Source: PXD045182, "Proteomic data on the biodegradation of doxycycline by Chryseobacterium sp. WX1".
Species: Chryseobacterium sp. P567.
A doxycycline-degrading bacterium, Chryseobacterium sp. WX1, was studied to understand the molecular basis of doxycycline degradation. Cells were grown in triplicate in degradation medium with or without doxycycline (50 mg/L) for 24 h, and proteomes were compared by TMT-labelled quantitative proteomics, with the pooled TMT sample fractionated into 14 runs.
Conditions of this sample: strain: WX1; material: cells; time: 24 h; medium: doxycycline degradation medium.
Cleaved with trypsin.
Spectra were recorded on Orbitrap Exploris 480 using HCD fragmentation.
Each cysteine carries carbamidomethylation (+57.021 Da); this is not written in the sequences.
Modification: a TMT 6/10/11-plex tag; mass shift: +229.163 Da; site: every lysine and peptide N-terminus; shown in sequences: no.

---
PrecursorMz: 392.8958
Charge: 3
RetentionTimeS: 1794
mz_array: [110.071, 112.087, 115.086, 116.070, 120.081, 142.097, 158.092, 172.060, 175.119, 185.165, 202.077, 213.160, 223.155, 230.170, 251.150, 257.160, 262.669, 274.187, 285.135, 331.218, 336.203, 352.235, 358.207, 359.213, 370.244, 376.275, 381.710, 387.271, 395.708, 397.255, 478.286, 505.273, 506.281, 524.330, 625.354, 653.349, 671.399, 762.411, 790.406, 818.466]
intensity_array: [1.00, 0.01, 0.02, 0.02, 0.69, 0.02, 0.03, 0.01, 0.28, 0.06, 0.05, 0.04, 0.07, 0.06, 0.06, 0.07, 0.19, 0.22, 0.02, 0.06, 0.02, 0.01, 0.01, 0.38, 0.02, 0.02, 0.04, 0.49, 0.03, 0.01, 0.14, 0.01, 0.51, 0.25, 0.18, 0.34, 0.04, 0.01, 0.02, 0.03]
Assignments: 175.119 = y1 +R | 274.187 = y2 +V | 387.271 = y3 +I | 524.330 = y4 +H | 262.669 = y4²⁺ | 671.399 = y5 +F | 336.203 = y5²⁺ | 818.466 = y6 +F | 359.213 = b1 +E | 506.281 = b2 +F | 653.349 = b3 +F | 790.406 = b4 +H | 395.708 = b4²⁺ | 158.092 = y1-NH3 | 257.160 = y2-NH3 | 370.244 = y3-NH3 | 331.218 = a1 | 478.286 = a2 | 625.354 = a3 | 762.411 = a4 | 185.165 = int(IV-CO) | 213.160 = int(IV) | 223.155 = int(HI-CO) | 251.150 = int(HI) | 285.135 = int(FH) | 110.071 = H immonium | 112.087 = R-NH3 immonium | 120.081 = F immonium | 230.170 = tag ion
Peptide matches:
* EFFHIVR (confident)
Modified residues: only the fixed ones
Molecular formula: C54[13C]4H86N13[15N]O12
Precursor error: +0.1 ppm
Backbone bonds with an ion: 6 of 6
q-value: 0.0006